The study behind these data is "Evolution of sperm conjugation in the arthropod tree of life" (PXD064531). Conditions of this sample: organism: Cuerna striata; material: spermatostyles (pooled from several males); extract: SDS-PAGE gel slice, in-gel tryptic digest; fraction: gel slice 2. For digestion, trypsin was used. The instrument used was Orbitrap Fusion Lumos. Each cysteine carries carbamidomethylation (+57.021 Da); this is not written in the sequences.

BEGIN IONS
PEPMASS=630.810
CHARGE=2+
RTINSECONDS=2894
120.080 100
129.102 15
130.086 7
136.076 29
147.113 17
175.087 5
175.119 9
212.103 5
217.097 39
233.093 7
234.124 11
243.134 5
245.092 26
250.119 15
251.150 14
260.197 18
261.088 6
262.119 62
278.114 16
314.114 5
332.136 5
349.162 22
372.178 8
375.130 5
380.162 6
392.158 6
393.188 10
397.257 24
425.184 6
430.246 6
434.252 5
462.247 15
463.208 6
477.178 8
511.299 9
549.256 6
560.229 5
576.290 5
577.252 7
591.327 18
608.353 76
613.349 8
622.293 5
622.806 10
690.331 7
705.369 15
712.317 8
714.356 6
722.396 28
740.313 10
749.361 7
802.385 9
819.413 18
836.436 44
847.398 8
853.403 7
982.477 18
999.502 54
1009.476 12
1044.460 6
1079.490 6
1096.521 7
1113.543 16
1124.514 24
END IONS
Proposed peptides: {"FNYNNPNHLK": 0.99}
Mods: none
Molecular formula: C57H81N17O16
Theoretical neutral mass: 1259.6047 Da
Bond coverage: 9 of 9
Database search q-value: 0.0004
Measured neutral mass: 1259.605 Da
Identified fragments: 120.080: imm(F), 129.102: y1-H2O, 130.086: y1-NH3, 136.076: imm(Y), 147.113: y1, 212.103: internal NP, 234.124: a2, 245.092: b2-NH3, 250.119: internal NY-CO, 251.150: internal HL, 260.197: y2, 262.119: b2, 278.114: internal NY, 349.162: internal PNH, 392.158: internal NYN, 397.257: y3, 425.184: b3, 462.247: internal PNHL, 463.208: internal NPNH, 511.299: y4, 591.327: y5-NH3, 608.353: y5, 622.293: precursor-NH3++, 705.369: y6-NH3, 722.396: y6, 819.413: y7-NH3, 836.436: y7, 982.477: y8-NH3, 999.502: y8, 1096.521: y9-NH3, 1113.543: y9